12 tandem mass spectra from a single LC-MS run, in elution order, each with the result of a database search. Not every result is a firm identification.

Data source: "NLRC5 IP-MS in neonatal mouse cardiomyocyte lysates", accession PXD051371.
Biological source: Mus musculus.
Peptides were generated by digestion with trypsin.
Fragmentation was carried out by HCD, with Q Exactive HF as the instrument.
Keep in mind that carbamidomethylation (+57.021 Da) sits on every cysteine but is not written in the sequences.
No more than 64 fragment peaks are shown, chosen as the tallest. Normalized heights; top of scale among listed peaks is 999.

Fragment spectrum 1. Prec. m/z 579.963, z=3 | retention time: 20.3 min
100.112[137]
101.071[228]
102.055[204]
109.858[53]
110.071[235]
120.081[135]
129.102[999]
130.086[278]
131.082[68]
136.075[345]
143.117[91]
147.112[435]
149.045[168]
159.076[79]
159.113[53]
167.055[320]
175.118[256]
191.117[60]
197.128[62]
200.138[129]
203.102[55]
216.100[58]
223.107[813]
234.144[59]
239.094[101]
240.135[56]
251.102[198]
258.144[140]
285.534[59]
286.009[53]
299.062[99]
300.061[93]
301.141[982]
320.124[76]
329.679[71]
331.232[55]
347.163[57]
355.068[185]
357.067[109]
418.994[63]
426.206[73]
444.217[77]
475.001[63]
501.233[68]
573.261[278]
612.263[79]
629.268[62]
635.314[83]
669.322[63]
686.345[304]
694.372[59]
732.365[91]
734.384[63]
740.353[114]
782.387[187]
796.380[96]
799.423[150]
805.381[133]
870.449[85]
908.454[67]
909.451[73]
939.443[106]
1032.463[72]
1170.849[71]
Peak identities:
- Q immonium, 101.07
- E immonium, 102.06
- y1-18, 129.10
- y1-17, 130.09
- a2, 131.08
- y1, 147.11
- b2, 159.08
- y2-18, 258.14
- b4-18, 426.21
- b4, 444.22
- b5, 573.26
- y5, 669.32
- b6, 686.35
- y6, 740.35
- b14^2, 796.38
- b7, 799.42
- y8, 939.44
Leading candidate: ASREEILAQAKENEK + a sodium ion in place of a proton (+21.982 Da) (site open) (very likely)
Protein: Myosin-9 (Myh9, Q8VDD5); Location: 1659-1673; Observed mass: 1736.867 Da

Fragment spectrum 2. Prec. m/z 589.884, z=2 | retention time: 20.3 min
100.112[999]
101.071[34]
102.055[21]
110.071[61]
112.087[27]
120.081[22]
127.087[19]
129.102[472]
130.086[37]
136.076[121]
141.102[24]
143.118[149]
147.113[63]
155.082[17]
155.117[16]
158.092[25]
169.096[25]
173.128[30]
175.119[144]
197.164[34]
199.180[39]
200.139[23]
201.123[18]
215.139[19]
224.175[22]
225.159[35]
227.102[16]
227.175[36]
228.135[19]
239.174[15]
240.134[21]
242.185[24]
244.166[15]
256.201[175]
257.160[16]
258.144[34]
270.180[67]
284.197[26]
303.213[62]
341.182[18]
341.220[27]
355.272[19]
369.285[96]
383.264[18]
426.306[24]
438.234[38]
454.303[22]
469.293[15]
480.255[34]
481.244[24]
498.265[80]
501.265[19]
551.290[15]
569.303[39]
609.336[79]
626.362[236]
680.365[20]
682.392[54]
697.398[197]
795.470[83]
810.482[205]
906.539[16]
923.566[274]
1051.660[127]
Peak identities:
- E immonium, 102.06
- R-17 immonium, 112.09
- y1-18, 129.10
- y1-17, 130.09
- y1, 147.11
- b2-17, 239.17
- b2, 256.20
- y2, 303.21
- b3, 369.29
- internal-PPER, 480.26
- y5-17, 609.34
- y5, 626.36
- y6-17, 680.37
- y6, 697.40
- y7, 810.48
- y8-17, 906.54
- y8, 923.57
Leading candidate: IK(+14.02)IIAPPERK (likely)
Observed mass: 1177.753 Da

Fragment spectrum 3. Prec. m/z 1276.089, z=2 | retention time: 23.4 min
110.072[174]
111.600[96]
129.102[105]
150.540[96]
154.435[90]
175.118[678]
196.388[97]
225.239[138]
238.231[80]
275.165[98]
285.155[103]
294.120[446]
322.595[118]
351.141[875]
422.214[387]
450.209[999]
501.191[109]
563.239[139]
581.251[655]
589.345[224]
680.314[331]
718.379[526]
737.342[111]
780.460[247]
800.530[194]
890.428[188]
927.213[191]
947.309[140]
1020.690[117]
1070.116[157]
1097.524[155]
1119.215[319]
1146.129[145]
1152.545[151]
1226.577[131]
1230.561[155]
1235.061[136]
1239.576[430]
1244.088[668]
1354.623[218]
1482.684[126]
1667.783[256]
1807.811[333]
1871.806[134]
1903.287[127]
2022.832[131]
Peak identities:
- H immonium, 110.07
- y1, 175.12
- internal-QGV, 285.16
- b2, 294.12
- b3, 351.14
- a4, 422.21
- b4, 450.21
- b5-18, 563.24
- b5, 581.25
- y5, 589.35
- b6, 680.31
- y6, 718.38
- b7, 737.34
- y8, 890.43
- y10, 1152.55
- y11, 1239.58
- parent-64^2, 1244.09
- y12, 1354.62
- y15, 1667.78
Leading candidate: (+27.99)-HQGVMVGM(+15.99)GQKDSYVGDEAQSKR (very likely)
Molecular formula: C104H167N33O38S2; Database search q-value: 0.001; Observed mass: 2550.163 Da

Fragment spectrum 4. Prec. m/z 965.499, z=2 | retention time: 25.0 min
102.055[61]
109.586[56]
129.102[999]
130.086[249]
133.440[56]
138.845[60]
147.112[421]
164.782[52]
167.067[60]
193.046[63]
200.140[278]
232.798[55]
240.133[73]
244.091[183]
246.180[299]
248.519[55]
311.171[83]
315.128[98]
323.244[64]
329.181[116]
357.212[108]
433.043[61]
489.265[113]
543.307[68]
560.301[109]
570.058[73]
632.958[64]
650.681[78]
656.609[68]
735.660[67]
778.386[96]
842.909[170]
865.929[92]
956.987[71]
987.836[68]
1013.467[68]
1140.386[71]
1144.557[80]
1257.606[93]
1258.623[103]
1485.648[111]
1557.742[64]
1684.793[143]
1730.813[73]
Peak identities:
- E immonium, 102.06
- y1-18, 129.10
- y1-17, 130.09
- y1, 147.11
- b2, 200.14
- internal-EN, 244.09
- y2, 246.18
- b3-18, 311.17
- internal-ANE, 315.13
- b3, 329.18
- y3-18, 357.21
- y4, 489.27
- b5, 543.31
- y5, 560.30
- b14^2, 778.39
- b15^2, 842.91
- y15^2, 865.93
- parent-17^2, 956.99
- b11, 1257.61
- y11, 1258.62
- b15, 1684.79
Leading candidate: AKQ(+0.98)TLENERGELANEVK (near certain)
Molecular formula: C80H136N24O31; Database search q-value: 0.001; Protein: Myosin-9 (Myh9, Q8VDD5); Location: 1218-1234; Observed mass: 1928.983 Da

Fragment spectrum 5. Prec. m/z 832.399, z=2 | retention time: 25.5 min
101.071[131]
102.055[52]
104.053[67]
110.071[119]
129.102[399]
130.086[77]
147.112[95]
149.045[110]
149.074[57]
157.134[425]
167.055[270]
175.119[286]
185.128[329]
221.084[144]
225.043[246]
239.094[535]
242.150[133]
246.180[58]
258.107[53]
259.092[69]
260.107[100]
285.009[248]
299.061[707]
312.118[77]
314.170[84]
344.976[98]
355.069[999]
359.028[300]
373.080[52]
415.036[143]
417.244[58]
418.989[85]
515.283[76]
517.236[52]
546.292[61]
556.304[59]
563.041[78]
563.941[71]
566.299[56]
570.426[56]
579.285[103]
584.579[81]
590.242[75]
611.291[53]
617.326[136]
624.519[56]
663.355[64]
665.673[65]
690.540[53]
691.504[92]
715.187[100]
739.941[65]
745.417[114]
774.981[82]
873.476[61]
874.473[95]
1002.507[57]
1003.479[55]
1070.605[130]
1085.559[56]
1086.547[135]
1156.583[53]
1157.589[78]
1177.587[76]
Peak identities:
- E immonium, 102.06
- M immonium, 104.05
- a2, 157.13
- y1, 175.12
- b2, 185.13
- b3, 314.17
- y3, 417.24
- y4, 546.29
- y10^2, 611.29
- y5, 617.33
- y6, 745.42
- y7, 874.47
- y9-64, 1086.55
Leading candidate: ALEEAM(+15.99)EQ(+0.98)KAELER (toss-up); alternatively ALEEAM(+15.99)EQKAELER picked at isotope +1 (long shot)
The 1 Da shift has two readings: isotope or deamidation.
Protein: Myosin-9 (Myh9, Q8VDD5); Location: 1484-1497; Observed mass: 1662.783 Da

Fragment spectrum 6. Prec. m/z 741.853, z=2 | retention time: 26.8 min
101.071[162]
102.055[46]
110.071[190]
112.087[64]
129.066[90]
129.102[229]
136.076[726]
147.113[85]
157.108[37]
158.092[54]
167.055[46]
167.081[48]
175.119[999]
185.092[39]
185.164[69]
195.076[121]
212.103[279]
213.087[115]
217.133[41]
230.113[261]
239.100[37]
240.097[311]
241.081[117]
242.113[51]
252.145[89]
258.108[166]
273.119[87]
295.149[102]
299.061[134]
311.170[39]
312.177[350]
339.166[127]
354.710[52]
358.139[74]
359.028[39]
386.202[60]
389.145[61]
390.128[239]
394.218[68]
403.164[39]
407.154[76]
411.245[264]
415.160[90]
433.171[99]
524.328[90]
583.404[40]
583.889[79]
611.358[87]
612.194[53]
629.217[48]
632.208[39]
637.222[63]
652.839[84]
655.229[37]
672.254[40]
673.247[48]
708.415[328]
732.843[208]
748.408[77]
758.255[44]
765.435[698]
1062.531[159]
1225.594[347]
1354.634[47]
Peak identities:
- a1, 101.07
- E immonium, 102.06
- H immonium, 110.07
- R-17 immonium, 112.09
- internal-AG, 129.07
- Y immonium, 136.08
- y1-18, 157.11
- y1-17, 158.09
- internal-PS-18, 167.08
- y1, 175.12
- internal-PS, 185.09
- a2, 230.11
- b2-18, 240.10
- b2-17, 241.08
- internal-GPS, 242.11
- b2, 258.11
- y2-17, 295.15
- y2, 312.18
- y6^2, 354.71
- internal-EYD(-18.01), 390.13
- y3-17, 394.22
- b3-18, 403.16
- y3, 411.25
- y4, 524.33
- y5, 611.36
- b5-18, 629.22
- y6, 708.42
- parent-18^2, 732.84
- y7-17, 748.41
- b7-17, 758.26
- y7, 765.44
- y10, 1062.53
- y11, 1225.59
- y12, 1354.63
Leading candidate: QEYD(-18.01)EAGPSIVHR (likely); alternatively QEYDE(-18.01)AGPSIVHR (long shot)
The fragments leave the site open.
Observed mass: 1481.691 Da

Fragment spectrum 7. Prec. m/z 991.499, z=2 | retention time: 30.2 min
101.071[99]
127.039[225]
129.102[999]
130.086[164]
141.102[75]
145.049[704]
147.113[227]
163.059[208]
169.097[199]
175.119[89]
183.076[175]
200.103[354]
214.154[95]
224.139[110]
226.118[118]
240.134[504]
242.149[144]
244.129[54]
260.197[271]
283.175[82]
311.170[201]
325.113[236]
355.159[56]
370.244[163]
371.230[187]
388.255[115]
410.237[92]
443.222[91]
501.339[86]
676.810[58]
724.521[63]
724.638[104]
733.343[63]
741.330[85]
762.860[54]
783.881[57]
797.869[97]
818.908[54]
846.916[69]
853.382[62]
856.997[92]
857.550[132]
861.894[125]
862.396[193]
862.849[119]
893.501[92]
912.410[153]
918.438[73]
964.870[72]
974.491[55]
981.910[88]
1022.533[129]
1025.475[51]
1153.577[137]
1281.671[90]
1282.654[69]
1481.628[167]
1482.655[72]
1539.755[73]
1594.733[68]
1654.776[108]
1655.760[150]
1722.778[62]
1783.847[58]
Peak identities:
- Q immonium, 101.07
- y1-18, 129.10
- y1-17, 130.09
- y1, 147.11
- b2-17, 183.08
- b2, 200.10
- y2, 260.20
- b3-17, 311.17
- y3-18, 370.24
- y3-17, 371.23
- y3, 388.26
- b4, 443.22
- y4, 501.34
- b12^2, 741.33
- b13^2, 797.87
- y13-18^2, 818.91
- b14-17^2, 853.38
- b14^2, 861.89
- b14^2 isotope, 862.40
- y7, 893.50
- b15^2, 918.44
- y8, 1022.53
- y9, 1153.58
- y10, 1281.67
- b12, 1481.63
- y12, 1539.76
- b13, 1594.73
- y13, 1654.78
- b14, 1722.78
Leading candidate: AQKDEEKMEIQEIQLK + a sodium ion in place of a proton (+21.982 Da) (site open) (very likely)
Protein: Tropomyosin alpha-1 chain (Tpm1, P58771); Location: 134-149; Observed mass: 1980.983 Da

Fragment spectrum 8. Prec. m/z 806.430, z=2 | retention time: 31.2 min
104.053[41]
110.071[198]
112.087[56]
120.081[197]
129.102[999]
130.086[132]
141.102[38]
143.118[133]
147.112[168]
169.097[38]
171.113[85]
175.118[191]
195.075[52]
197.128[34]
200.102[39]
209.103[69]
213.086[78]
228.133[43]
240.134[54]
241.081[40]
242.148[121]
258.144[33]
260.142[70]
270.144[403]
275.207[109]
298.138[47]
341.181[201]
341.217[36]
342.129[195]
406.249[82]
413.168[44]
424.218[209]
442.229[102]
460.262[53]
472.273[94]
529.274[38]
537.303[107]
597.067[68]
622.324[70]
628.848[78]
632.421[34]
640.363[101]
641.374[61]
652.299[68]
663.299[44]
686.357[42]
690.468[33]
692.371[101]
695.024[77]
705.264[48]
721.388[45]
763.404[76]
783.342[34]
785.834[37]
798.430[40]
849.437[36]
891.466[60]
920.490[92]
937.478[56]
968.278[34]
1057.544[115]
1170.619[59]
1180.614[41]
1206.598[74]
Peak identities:
- M immonium, 104.05
- H immonium, 110.07
- y1-18, 129.10
- y1-17, 130.09
- y1, 147.11
- internal-AQ, 200.10
- internal-HA, 209.10
- internal-QV, 228.13
- a2, 242.15
- internal-MK, 260.14
- b2, 270.14
- y2, 275.21
- b3, 341.18
- y3, 406.25
- b4-18, 424.22
- b4, 442.23
- y9^2, 529.27
- b5-18, 537.30
- y5, 622.32
- b6, 692.37
- y6, 721.39
- b7, 763.40
- b8, 891.47
- y8, 920.49
- y9, 1057.54
- y10, 1170.62
- b11, 1206.60
Leading candidate: (+27.99)-QIATLHAQVTDMKK (very likely)
Molecular formula: C69H118N20O22S; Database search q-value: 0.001; Protein: Myosin-9 (Myh9, Q8VDD5); Location: 1358-1371; Observed mass: 1610.845 Da

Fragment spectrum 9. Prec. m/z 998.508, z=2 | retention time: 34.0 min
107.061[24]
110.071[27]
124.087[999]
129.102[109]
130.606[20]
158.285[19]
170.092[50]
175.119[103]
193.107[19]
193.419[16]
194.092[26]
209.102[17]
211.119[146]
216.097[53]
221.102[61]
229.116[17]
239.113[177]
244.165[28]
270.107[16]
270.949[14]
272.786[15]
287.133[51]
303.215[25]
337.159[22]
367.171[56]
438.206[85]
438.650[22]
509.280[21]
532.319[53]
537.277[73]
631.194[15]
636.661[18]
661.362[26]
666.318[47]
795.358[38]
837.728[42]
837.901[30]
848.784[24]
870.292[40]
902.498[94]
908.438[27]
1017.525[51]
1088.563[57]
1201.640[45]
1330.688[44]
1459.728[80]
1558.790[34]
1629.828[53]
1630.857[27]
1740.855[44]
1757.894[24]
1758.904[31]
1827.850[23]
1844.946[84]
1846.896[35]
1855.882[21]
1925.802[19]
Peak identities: -
Leading candidate: unidentified
Observed mass: 1995.001 Da

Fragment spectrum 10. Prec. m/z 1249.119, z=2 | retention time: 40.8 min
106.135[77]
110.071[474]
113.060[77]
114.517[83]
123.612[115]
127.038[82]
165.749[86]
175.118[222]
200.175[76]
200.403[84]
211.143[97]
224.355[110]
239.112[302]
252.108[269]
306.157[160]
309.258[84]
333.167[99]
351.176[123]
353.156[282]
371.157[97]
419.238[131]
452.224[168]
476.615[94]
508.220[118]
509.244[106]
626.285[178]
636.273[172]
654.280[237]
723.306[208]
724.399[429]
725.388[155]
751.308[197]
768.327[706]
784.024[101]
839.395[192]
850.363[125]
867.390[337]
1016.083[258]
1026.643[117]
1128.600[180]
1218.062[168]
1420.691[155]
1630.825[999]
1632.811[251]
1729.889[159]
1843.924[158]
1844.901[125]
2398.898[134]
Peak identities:
- H immonium, 110.07
- y1, 175.12
- internal-PI, 211.14
- internal-TH, 239.11
- internal-HN, 252.11
- y2, 306.16
- internal-HNV, 351.18
- internal-THN, 353.16
- y3, 419.24
- internal-VTHN, 452.22
- a7, 626.29
- b7-18, 636.27
- b7, 654.28
- y6, 724.40
- b8-17, 751.31
- b8, 768.33
- a9, 839.40
- b9-17, 850.36
- b9, 867.39
- y10, 1128.60
- y12, 1420.69
- y14, 1630.83
- y15, 1729.89
- y16, 1843.92
Leading candidate: SGDGVTHNVPIYEGYALPHAIMR (very likely)
Molecular formula: C111H169N31O33S; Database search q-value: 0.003; Observed mass: 2496.223 Da

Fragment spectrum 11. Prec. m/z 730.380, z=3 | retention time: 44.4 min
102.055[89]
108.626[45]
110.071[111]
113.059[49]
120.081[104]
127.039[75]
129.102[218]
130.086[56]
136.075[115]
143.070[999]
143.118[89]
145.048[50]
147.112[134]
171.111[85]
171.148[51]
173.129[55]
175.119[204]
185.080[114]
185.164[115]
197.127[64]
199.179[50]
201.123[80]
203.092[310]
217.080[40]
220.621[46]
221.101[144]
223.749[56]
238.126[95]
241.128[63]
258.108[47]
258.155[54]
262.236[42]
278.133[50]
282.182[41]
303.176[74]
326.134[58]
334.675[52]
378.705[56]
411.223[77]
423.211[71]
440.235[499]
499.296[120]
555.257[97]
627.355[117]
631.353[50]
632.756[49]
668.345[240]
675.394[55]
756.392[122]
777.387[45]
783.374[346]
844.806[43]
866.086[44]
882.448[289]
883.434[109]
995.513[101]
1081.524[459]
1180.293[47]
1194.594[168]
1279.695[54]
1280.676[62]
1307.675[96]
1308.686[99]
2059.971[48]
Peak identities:
- E immonium, 102.06
- H immonium, 110.07
- y1, 175.12
- y3^2, 220.62
- b2-17, 241.13
- internal-QE, 258.11
- b2, 258.16
- y4^2, 278.13
- y2, 303.18
- internal-LDD(-18.01), 326.13
- y5^2, 334.68
- b6^2, 378.71
- y3-17, 423.21
- y3, 440.24
- b4, 499.30
- y4, 555.26
- b5, 627.36
- y5, 668.35
- b6, 756.39
- y6, 783.37
- y7, 882.45
- y8, 995.51
- b9, 1081.52
- b10, 1194.59
- a11, 1279.70
- b11, 1307.68
- b11 isotope, 1308.69
Leading candidate: TRLQQELDD(-18.01)LLVDLDHQR (toss-up); alternatively TRLQQELD(-18.01)DLLVDLDHQR (toss-up)
The fragments leave the site open.
Protein: Myosin-9 (Myh9, Q8VDD5); Location: 1416-1433; Observed mass: 2188.118 Da

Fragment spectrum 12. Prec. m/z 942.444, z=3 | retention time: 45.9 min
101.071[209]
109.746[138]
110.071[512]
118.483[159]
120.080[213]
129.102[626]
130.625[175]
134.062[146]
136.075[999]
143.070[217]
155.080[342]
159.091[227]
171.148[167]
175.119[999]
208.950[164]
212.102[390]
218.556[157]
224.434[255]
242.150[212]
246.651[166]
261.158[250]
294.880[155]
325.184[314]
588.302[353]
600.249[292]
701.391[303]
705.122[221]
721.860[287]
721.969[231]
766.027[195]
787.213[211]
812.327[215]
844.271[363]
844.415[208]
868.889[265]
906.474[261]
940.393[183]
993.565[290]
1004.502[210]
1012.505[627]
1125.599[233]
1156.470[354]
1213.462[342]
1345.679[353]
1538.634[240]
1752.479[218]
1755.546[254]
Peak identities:
- Q immonium, 101.07
- H immonium, 110.07
- Y immonium, 136.08
- internal-GP, 155.08
- W immonium, 159.09
- y1, 175.12
- internal-GPG, 212.10
- internal-GPGL, 325.18
- y5, 588.30
- b4, 600.25
- y6, 701.39
- b6, 812.33
- b7, 940.39
- y9, 1012.51
- y10, 1125.60
- b9, 1156.47
- y12, 1345.68
Leading candidate: (+27.99)-NWRDPDQTDGPGLGYLSSHIANVER (long shot)
Observed mass: 2824.310 Da